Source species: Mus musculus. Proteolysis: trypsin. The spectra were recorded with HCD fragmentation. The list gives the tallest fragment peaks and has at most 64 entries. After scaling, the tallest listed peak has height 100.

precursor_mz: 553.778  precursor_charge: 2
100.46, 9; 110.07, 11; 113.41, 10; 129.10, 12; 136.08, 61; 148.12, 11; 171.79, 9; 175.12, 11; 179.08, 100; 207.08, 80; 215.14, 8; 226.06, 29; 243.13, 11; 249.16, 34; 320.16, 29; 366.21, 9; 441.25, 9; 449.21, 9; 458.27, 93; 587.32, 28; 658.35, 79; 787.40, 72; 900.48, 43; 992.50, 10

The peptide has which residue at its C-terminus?
Arginine, symbol R.

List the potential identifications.
  [+43.0058]-YLEAEPVSR 90%

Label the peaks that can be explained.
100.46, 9 [?]; 110.07, 11 [?]; 113.41, 10 [?]; 129.10, 12 [?]; 136.08, 61 [imm Y]; 148.12, 11 [?]; 171.79, 9 [?]; 175.12, 11 [y(1)]; 179.08, 100 [a(1)]; 207.08, 80 [b(1)]; 215.14, 8 [int(LE-28)]; 226.06, 29 [?]; 243.13, 11 [int(LE)]; 249.16, 34 [?]; 320.16, 29 [b(2)]; 366.21, 9 [?]; 441.25, 9 [y(4)-17]; 449.21, 9 [b(3)]; 458.27, 93 [y(4)]; 587.32, 28 [y(5)]; 658.35, 79 [y(6)]; 787.40, 72 [y(7)]; 900.48, 43 [y(8)]; 992.50, 10 [?]

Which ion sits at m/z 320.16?
m/z 320.16: b(2), the first 2 residues (YL), charge 1+.

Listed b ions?
b1, b2 and b3.